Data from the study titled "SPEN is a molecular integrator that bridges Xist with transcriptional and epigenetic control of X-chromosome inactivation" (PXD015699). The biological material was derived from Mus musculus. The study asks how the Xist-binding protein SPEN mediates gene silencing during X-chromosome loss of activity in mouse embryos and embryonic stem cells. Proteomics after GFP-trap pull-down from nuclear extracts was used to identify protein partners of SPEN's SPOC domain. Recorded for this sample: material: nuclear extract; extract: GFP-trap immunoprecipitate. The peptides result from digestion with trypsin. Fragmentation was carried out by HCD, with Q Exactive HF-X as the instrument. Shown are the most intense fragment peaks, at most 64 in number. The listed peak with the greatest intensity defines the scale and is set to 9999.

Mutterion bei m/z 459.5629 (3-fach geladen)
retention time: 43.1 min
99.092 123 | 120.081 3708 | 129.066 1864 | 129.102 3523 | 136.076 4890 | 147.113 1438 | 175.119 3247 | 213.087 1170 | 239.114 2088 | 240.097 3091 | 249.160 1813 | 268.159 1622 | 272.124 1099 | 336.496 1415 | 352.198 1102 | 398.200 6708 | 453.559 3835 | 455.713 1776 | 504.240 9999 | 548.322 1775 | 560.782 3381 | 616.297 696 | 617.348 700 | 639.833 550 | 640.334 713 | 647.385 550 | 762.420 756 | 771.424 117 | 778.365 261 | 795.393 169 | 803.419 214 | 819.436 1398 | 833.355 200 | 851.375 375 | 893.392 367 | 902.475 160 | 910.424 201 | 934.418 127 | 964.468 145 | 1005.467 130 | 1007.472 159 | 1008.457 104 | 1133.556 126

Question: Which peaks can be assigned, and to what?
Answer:
mz,ion
120.081,imm F
175.119,y1
213.087,internal PD
239.114,b2-H2O
240.097,b2-NH3
268.159,y4++
336.496,y8+++
352.198,b3-H2O
398.200,y6++
453.559,p-H2O+++
455.713,y7++
504.240,y8++
560.782,y9++
616.297,y10-NH3++
778.365,y6-NH3
795.393,y6
893.392,y7-NH3
910.424,y7
1007.472,y8

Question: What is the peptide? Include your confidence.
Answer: QQLPDMEFGRR, firm, 99%